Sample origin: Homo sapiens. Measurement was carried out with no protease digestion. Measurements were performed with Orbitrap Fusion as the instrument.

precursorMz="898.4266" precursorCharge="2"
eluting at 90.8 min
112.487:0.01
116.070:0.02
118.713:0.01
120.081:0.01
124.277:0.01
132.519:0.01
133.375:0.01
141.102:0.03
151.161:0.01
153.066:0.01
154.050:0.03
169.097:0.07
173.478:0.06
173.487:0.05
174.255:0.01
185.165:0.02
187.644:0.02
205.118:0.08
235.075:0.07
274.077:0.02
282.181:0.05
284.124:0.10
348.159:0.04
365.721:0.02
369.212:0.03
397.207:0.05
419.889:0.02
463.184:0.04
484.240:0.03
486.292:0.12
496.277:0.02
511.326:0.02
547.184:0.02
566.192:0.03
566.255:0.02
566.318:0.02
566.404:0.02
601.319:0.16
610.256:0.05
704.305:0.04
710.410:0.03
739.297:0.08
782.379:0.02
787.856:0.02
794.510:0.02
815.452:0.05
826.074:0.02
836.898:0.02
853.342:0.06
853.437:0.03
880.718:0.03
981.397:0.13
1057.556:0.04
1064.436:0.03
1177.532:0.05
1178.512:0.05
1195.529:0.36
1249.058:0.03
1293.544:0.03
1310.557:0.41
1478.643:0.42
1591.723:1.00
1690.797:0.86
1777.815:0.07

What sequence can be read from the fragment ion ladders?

Precursor at m/z 898.4266 and 2+, hence neutral mass 1794.839 Da.

Start at 19.018 (water plus a proton) and follow the y series from the C-terminus:
y2 205.118: +186.100 = a gap that could be S + V
y? 486.292: +281.174 = an unassigned stretch
y? 601.319: +115.027 = D
y? 815.452: +214.133 = a gap that could be L/I + T
y? 1057.556: +242.104 = a gap that could be N + Q
Step from the last y ion to MH+: 738.29 = an unassigned stretch

b ladder from the N-terminus, baseline proton = 1.007:
b2 235.075: +234.068 = a gap that could be C + M, or M(+15.99) + S
b3 348.159: +113.084 = L/I
b4 463.184: +115.025 = D
b5 610.256: +147.072 = F
b6 739.297: +129.041 = E
b7 853.342: +114.045 = N
b8 981.397: +128.055 = Q
b10 1195.529: +214.132 = a gap that could be L/I + T
b11 1310.557: +115.028 = D
b13 1478.643: +168.086 = a gap that could be A + P
b14 1591.723: +113.080 = L/I
b15 1690.797: +99.074 = V
End of the b ladder to MH+ - H2O: 87.04 = S

So far the sequence reads <gap 234.068>LDFENQ<gap 214.132>D<gap 168.086>LVS, with masses in place of the unread parts. L stands for leucine or isoleucine, which have the same mass.

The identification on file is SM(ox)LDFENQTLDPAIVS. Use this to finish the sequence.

The gap of 234.068 is SM(ox), calculated 234.067.
The gap of 214.132 is TL, calculated 214.132.
The gap of 168.086 is PA, calculated 168.090.
The peptide's calculated mass is 1794.835 Da.

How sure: confident
Peak annotations:
- y2, 205.118
- y5, 486.292
- y6, 601.319
- y8, 815.452
- y10, 1057.556
- b2, 235.075
- b3, 348.159
- b4, 463.184
- b5, 610.256
- b6, 739.297
- b7, 853.342
- b8, 981.397
- b10, 1195.529
- b11, 1310.557
- b13, 1478.643
- b14, 1591.723
- b15, 1690.797
- b9-18, 1064.436
- b10-17, 1178.512
- int(PA-28), 141.102
- int(PA), 169.097
- int(PAI), 282.181
- int(DPA), 284.124
- int(LDPA), 397.207
- immonium F, 120.081